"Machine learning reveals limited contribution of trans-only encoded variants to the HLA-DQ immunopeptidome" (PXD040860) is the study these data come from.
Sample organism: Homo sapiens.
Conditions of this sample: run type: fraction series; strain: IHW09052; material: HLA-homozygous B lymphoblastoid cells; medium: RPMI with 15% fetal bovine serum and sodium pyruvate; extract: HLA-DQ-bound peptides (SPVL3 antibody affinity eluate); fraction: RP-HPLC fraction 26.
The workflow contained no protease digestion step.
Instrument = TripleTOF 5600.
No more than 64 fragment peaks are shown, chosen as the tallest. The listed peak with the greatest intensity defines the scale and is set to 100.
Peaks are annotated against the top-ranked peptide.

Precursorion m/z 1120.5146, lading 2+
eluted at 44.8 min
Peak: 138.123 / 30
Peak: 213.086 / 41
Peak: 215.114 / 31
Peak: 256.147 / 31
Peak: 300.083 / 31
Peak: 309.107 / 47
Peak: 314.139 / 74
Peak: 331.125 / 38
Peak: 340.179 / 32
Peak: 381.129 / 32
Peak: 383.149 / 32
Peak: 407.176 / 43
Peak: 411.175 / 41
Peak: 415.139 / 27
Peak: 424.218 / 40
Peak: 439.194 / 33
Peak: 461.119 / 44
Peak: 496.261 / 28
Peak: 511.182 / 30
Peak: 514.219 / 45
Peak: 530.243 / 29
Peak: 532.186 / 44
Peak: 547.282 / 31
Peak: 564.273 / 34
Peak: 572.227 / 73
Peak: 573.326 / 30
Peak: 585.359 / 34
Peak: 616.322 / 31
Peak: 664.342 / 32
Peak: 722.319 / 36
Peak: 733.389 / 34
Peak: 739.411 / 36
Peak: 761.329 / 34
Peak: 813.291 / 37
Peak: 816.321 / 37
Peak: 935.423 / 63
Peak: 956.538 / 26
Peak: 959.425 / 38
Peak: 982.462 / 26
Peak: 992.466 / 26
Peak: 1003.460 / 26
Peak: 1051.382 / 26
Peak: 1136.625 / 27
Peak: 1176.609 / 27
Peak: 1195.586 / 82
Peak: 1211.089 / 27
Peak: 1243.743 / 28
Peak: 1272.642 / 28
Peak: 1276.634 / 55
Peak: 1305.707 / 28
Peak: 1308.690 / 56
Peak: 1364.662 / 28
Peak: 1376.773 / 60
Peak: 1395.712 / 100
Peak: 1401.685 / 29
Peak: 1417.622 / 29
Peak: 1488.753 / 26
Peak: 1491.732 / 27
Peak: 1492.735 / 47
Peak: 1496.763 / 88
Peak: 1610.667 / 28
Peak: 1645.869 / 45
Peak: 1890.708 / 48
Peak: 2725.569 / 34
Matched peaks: 722.319 is y6 | 935.423 is y8 +NV | 1195.586 is y10 +FI | 1308.690 is y11 +L | 1395.712 is y12 +S | 1496.763 is y13 +T | 532.186 is b5 | 1003.460 is b18^2+
Assignment: VDDSDPDTSLFINVCRDIDT
Confidence: highly likely
PTMs: none; Calculated monoisotopic mass: 2238.9951 Da; Precursor error: +8.7 ppm; Cleavages seen: 8 of 19; Source protein: Cation-independent mannose-6-phosphate receptor (IGF2R, P11717)